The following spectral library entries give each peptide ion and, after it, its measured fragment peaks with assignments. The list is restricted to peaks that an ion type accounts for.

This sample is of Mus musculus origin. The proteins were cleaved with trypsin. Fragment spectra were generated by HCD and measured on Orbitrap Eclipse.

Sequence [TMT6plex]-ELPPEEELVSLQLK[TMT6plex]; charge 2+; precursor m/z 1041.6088
<pre>
  227.1024 : 5 "internal-PE"
  230.1699 : 100 "tag ion"
  324.1553 : 6 "internal-PPE"
  331.2177 : 24 "a1"
  359.2125 : 67 "b1"
  376.2755 : 43 "y1"
  444.3015 : 14 "a2"
  453.1976 : 7 "internal-PPEE"
  472.2964 : 29 "b2"
  485.1873 : 7 "internal-PEEE"
  489.3595 : 11 "y2"
  569.3493 : 6 "b3"
  582.2397 : 9 "internal-PPEEE"
  617.4178 : 10 "y3"
  695.3239 : 11 "internal-PPEEEL"
  730.5012 : 6 "y4"
  817.5334 : 13 "y5"
  916.6014 : 8 "y6"
  1053.5264 : 7 "b7"
  1610.9161 : 7 "y12"
</pre>
Confidence in the match: 0.99

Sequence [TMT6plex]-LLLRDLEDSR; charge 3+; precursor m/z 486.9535
<pre>
  112.0870 : 6 "immonium R-NH3"
  158.0924 : 11 "y1-NH3"
  175.1188 : 19 "y1"
  230.1701 : 32 "tag ion"
  245.1243 : 11 "y2-NH3"
  262.1509 : 100 "y2"
  315.2593 : 7 "a1"
  343.2543 : 24 "b1"
  377.1778 : 7 "y3"
  420.7788 : 14 "b5^2"
  456.3382 : 30 "b2"
  506.2203 : 6 "y4"
  541.8420 : 8 "b7^2"
  569.4224 : 9 "b3"
  599.3556 : 23 "b8^2"
  619.3045 : 9 "y5"
  708.4964 : 4 "b4-NH3"
  734.3311 : 9 "y6"
  823.5234 : 13 "b5-NH3"
</pre>
Confidence in the match: 0.99

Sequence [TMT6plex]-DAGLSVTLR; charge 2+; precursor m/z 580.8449
<pre>
  158.0924 : 21 "y1-NH3"
  175.1188 : 100 "y1"
  187.1440 : 22 "internal-TL-CO"
  215.1389 : 11 "internal-TL"
  230.1701 : 70 "tag ion"
  271.1764 : 16 "y2-NH3"
  288.2030 : 17 "y2"
  345.1971 : 34 "b1"
  416.2342 : 10 "b2"
  473.2553 : 32 "b3"
  558.3446 : 14 "a4"
  571.8397 : 10 "p-H2O^2"
  586.3392 : 43 "b4"
  655.3609 : 26 "b5-H2O"
  673.3712 : 70 "b5"
  744.4448 : 10 "a6"
  745.4563 : 11 "y7"
  754.4289 : 14 "b6-H2O"
  772.4399 : 22 "b6"
  816.4927 : 69 "y8"
  855.4760 : 23 "b7-H2O"
  873.4868 : 32 "b7"
</pre>
Confidence in the match: 0.99

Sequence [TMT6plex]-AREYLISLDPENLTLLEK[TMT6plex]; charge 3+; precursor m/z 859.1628
<pre>
  136.0757 : 11 "immonium Y"
  199.1076 : 17 "internal-PE-CO"
  227.1024 : 23 "internal-PE"
  230.1700 : 98 "tag ion"
  273.2124 : 8 "a1"
  301.2072 : 9 "b1"
  341.1454 : 32 "internal-PEN"
  375.2104 : 9 "b4^2"
  376.2757 : 82 "y1"
  431.7531 : 9 "b5^2"
  487.3078 : 10 "y2-H2O"
  488.2947 : 15 "b6^2"
  505.3181 : 61 "y2"
  531.8107 : 17 "b7^2"
  569.3246 : 10 "b3-NH3"
  588.3539 : 9 "b8^2"
  618.4023 : 60 "y3"
  645.8661 : 100 "b9^2"
  731.4863 : 35 "y4"
  732.3875 : 15 "b4-NH3"
  758.9146 : 9 "b11^2"
  815.9358 : 9 "b12^2"
  816.4369 : 11 "b12^2+i"
  832.5335 : 40 "y5"
  845.4700 : 15 "b5-NH3"
  862.4975 : 13 "b5"
  945.6165 : 9 "y6"
  1062.6140 : 11 "b7"
  1285.7554 : 10 "y9"
  1290.7235 : 70 "b9"
</pre>
Confidence in the match: 0.99

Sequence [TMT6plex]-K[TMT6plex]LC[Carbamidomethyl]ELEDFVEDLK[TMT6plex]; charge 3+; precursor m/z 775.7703
<pre>
  120.0807 : 11 "immonium F"
  230.1700 : 49 "tag ion"
  294.2173 : 6 "b1^2"
  376.2756 : 40 "y1"
  430.7747 : 10 "b3^2"
  489.3595 : 48 "y2"
  495.2961 : 32 "b4^2"
  551.8383 : 11 "b5^2"
  587.4282 : 8 "b1"
  604.3862 : 17 "y3"
  616.3589 : 16 "b6^2"
  673.8725 : 100 "b7^2"
  715.4181 : 6 "y4-H2O"
  733.4279 : 32 "y4"
  747.4069 : 16 "b8^2"
  832.4969 : 11 "y5"
  918.9754 : 6 "b11^2"
  979.5643 : 10 "y6"
  989.5836 : 7 "b4"
  1094.5925 : 7 "y7"
  1346.7355 : 12 "b7"
</pre>
Confidence in the match: 0.99